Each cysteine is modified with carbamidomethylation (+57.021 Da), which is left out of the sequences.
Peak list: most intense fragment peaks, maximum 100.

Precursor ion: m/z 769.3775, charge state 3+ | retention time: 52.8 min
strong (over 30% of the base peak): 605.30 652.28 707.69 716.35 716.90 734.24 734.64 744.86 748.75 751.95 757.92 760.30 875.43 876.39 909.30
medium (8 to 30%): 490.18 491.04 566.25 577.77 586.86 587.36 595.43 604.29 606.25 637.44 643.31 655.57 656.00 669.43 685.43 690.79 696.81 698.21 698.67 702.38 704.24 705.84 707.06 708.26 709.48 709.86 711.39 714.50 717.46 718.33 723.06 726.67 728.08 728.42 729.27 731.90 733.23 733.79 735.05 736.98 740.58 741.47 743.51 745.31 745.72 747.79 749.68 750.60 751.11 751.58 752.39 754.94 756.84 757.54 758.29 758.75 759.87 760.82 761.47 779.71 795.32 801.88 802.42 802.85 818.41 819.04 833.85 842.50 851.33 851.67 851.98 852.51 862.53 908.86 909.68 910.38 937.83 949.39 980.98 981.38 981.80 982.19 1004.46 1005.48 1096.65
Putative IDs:
1) VAQHYGLFTTALEGGGVDGSGNR (99%)
Mods: none | Chemical formula: C99H152N30O34 | Monoisotopic mass: 2305.1087 Da | Precursor mass error: +0.8 ppm | Intensity explained: 24% | Backbone bonds with an ion: 7 of 22 | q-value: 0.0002 | Measured neutral mass: 2305.111 Da | Order not fixed by the main ion series: V1-L12, G19-S20, G21-R23
Fragment annotation: 490.18: y5+, 605.30: y6+, 606.25: y6+ isotope, 652.28: b12++, 704.24: y7+, 716.35: b13++, 744.86: b14++, 818.41: y9+, 851.67: b17++, 875.43: y10+, 876.39: y10+ isotope, 909.30: b18++, 980.98: b20++, 1004.46: y11+ or y20++

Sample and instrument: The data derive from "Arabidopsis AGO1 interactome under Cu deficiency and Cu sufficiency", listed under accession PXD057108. The sample was prepared from Arabidopsis thaliana. Experimental condition: strain: Col-0; material: seedlings; time: 12 days growth; extract: Strep-Tactin affinity purification of TST-AGO1 complexes. The protein sample was treated with trypsin for digestion. Fragmentation was carried out by CID, with Orbitrap Fusion as the instrument. The fragment scans are low resolution (about ±0.5 m/z).